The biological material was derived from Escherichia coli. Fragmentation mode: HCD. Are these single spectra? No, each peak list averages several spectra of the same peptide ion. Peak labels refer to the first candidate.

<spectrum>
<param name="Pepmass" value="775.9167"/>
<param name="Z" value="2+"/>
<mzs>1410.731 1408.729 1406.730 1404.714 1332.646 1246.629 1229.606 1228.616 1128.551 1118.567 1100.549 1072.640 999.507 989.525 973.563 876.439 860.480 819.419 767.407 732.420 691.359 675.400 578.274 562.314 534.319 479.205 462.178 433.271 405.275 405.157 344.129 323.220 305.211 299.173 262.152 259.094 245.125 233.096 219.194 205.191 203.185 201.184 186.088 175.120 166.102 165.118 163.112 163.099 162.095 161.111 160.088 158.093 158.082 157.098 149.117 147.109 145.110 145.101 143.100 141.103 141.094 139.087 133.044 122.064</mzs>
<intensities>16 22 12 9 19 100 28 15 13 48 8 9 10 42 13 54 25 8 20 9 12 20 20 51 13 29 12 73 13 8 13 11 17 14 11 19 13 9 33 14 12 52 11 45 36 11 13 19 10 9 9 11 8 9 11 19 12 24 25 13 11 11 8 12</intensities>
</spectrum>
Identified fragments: 133.044 (imm. C(cam)), 157.098 (internal-VG), 158.093 (y1-NH3), 175.120 (y1), 186.088 (internal-GQ), 245.125 (y2-NH3), 262.152 (y2), 299.173 (internal-IGQ), 305.211 (cleaved tag), 405.157 (y3-NH3), 405.275 (a1), 433.271 (b1), 462.178 (y4-NH3), 479.205 (y4), 534.319 (a2), 562.314 (b2), 578.274 (y5), 675.400 (b3), 691.359 (y6), 732.420 (b4), 767.407 (p-NH3++), 819.419 (y7), 860.480 (b5), 876.439 (y8), 973.563 (b6), 989.525 (y9), 1072.640 (b7), 1100.549 (y10-H2O), 1118.567 (y10)
Peptide candidates:
* [iTRAQ8plex]-QEIGQIVGC[Carbamidomethyl]SR: 99%
Elemental formula: C57[13C]7H111N20[15N]O21S
Monoisotopic mass: 1549.8189 Da
Explained intensity: 49%
Taxon: Escherichia coli
Order not shown by the fragments: G8-C9